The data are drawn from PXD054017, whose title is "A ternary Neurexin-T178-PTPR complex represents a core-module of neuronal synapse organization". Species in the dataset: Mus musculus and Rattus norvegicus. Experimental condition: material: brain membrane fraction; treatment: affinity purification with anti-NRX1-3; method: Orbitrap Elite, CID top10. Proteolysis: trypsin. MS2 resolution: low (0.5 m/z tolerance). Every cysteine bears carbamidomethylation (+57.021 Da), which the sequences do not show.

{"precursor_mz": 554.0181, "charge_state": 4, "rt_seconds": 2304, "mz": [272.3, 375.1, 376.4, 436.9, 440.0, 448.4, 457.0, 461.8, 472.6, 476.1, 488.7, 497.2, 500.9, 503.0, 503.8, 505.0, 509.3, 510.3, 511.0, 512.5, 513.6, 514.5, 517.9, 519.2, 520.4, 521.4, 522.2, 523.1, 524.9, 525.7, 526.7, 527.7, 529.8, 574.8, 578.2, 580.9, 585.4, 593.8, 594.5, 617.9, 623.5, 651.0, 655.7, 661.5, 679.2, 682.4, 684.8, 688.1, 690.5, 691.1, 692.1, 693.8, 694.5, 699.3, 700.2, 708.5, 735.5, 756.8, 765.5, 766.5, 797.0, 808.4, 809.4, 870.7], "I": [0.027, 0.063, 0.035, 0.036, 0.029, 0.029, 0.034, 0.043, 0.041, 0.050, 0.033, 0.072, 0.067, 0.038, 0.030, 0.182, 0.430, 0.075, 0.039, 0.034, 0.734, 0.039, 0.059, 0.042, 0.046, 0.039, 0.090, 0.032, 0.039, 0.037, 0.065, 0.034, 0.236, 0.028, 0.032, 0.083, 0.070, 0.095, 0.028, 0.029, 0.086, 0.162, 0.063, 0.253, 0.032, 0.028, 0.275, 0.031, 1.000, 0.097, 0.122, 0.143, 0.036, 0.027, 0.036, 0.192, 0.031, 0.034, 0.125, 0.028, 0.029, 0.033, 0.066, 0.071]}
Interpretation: GSSNKPLNDNQWHNVM(ox)ISR
Certainty: very high, 99%
PTMs: oxidation on M16 | Chemical formula: C92H145N31O31S | Mass error: -0.5 ppm | Bonds covered: 11 of 18 | Residues the ladder does not order: G1-S2, P6-L7, W12-H13, N14-V15, M16-R19
Peak annotations: y4 = 522.2 | y4 isotope = 523.1 | y8^2 = 529.8 | y14^3 = 580.9 | y9^2 = 593.8 | y15^3 = 623.5 | y10^2 = 651.0 | y16^3 = 661.5 | y17^3 = 690.5 | y11^2 = 708.5 | y6 = 735.5 | y12^2 = 765.5